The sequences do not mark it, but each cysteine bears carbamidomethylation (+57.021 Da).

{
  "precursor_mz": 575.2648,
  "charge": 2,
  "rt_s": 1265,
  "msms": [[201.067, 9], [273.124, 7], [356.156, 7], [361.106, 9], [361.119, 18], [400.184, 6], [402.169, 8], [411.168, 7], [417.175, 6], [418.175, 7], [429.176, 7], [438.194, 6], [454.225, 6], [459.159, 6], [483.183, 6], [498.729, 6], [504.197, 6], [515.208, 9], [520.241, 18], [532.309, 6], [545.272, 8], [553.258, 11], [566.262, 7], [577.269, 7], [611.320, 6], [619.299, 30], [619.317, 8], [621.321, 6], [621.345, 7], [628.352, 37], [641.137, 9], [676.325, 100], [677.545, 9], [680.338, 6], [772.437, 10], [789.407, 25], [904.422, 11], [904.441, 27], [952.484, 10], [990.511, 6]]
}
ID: MNDLGVTEDR, 0.99
Modifications: none
Theoretical neutral mass: 1148.5132 Da
Error: +1.6 ppm
Intensity explained: 49%
Bonds covered: 5 of 9
Taxon: Caulobacter vibrioides
Measured neutral mass: 1148.515 Da
Order taken from the database: M1-N2, T7-R10
Assignments:
y4 520.241
y5 619.299
y6 676.325
y7 789.407
y8 904.441
b3 361.119
y2-NH3 273.124
y3-NH3 402.169
parent-H2O 2+ 566.262
internal NDLG 400.184

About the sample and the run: Organism: Caulobacter vibrioides NA1000. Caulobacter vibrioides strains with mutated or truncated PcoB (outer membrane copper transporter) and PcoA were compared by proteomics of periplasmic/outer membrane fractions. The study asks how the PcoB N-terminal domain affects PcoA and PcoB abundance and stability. Sample details: strain: NA1000; medium: PYE. Cleavage enzyme: trypsin. The mass spectrometer was timsTOF Pro.